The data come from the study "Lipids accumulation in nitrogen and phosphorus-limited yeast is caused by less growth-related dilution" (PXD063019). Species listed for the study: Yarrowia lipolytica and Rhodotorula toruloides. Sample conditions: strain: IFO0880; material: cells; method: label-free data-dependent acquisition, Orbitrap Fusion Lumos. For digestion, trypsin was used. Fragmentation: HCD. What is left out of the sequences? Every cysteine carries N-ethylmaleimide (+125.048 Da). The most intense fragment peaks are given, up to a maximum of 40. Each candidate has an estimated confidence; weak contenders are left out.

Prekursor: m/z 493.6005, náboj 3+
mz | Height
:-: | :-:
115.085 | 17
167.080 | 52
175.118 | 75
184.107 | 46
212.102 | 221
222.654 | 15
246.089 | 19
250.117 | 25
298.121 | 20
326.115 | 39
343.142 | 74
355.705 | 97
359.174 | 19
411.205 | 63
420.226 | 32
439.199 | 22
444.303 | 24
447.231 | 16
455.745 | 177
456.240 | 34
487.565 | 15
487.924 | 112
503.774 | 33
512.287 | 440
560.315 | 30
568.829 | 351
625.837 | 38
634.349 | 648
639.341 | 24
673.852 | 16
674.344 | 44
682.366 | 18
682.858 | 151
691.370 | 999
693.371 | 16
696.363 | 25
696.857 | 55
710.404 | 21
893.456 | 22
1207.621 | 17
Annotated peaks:
m/z 175.12: y1
m/z 444.30: y3
m/z 222.65: y3^2+
m/z 710.40: y5
m/z 355.71: y5^2+
m/z 420.23: y6^2+
m/z 455.75: y7^2+
m/z 512.29: y8^2+
m/z 568.83: y9^2+
m/z 634.35: y10^2+
m/z 691.37: y11^2+
m/z 212.10: b2
m/z 343.14: b3
m/z 693.37: y5-NH3
m/z 893.46: y7-NH3
m/z 447.23: y7-NH3^2+
m/z 503.77: y8-NH3^2+
m/z 560.32: y9-NH3^2+
m/z 625.84: y10-NH3^2+
m/z 682.37: y11-H2O^2+
m/z 682.86: y11-NH3^2+
m/z 326.12: b3-NH3
m/z 439.20: b4-NH3
m/z 184.11: a2
m/z 487.92: precursor-NH3^3+
m/z 246.09: internal NM
m/z 359.17: internal NML
Possible identities:
1. PNMLLAEHEIRR (firm)
Mods: none
Precursor mass error: -1.8 ppm
Bond coverage: 9 of 11
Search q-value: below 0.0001
Measured neutral mass: 1477.780 Da
Cleavage: one end was not made by the enzyme
Residues whose order the peaks leave open: H8-E9, I10-R11